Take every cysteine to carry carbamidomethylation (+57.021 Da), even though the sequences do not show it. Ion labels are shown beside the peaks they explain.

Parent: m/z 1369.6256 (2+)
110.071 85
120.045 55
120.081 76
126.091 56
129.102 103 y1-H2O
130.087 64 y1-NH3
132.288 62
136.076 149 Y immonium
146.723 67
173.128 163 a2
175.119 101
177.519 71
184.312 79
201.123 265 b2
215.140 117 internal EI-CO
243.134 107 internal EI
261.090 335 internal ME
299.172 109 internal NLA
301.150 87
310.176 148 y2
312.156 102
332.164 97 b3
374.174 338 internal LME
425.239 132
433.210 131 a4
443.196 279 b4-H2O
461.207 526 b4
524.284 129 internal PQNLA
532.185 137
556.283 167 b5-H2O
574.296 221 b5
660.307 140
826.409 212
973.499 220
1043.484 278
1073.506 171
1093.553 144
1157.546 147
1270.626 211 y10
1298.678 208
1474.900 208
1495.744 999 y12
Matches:
1. SLMEIMYEDMPQNLAEQYEIYK (strong, 90%)
PTMs: none | Formula: C121H184N26O40S3 | Calculated mass: 2737.2325 Da | Precursor error: +1.5 ppm | Cleavages seen: 7 of 21 | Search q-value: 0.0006 | Organism: Staphylococcus aureus | Cleavage: one end was not made by the enzyme | Residues the ladder does not order: S1-L2, M6-M10, P11-Q12, N13-I20, Y21-K22

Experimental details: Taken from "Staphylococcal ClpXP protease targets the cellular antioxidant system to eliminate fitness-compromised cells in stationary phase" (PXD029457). The biological material was derived from Staphylococcus aureus. Proteolytic enzyme: trypsin. Data were collected on Orbitrap Fusion Lumos.